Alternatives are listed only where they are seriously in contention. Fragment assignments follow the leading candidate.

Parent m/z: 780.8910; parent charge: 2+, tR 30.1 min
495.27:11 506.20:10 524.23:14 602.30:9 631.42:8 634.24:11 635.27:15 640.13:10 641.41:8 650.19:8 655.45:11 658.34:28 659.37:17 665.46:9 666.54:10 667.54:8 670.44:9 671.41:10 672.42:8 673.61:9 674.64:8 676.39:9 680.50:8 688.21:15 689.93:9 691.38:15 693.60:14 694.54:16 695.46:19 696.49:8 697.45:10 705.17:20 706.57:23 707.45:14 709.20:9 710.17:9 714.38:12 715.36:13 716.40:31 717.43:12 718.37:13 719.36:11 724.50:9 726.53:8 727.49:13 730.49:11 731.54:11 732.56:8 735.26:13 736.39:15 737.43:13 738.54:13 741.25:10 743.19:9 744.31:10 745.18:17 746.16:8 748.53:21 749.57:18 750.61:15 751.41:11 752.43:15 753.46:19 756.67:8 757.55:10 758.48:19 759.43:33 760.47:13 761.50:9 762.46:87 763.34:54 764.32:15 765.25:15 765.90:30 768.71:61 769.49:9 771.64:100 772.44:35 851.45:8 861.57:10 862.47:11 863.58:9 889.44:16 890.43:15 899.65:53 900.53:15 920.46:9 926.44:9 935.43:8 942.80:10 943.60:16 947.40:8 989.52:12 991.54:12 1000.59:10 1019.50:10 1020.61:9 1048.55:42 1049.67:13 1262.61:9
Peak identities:
506.20 y4
635.27 y5
920.46 y8
991.54 y9
1048.55 y10
1262.61 y12
641.41 b7
926.44 b10
495.27 b5-H2O
771.64 precursor-H2O^2
1049.67 y10+i
Call: GQLTIGADAVEAQC(+57.02)K (strong, 90%)
PTMs: carbamidomethylation on C14
Chemical formula: C64H109N19O24S
Precursor error: +3.9 ppm
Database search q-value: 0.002
Observed mass: 1559.767 Da
Termini: one end was not made by the enzyme
Order not shown by the fragments: G1-L3, T4-I5, D8-V10, A12-K15

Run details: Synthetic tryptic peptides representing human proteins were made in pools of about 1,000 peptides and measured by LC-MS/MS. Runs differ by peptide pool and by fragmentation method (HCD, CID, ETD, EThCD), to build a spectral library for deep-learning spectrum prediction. Sample details: run type: standard; material: synthetic tryptic peptide pool. Which instrument and fragmentation? Orbitrap Fusion ETD and CID. Fragment tolerance: 0.5 m/z. The peptides are synthetic standards.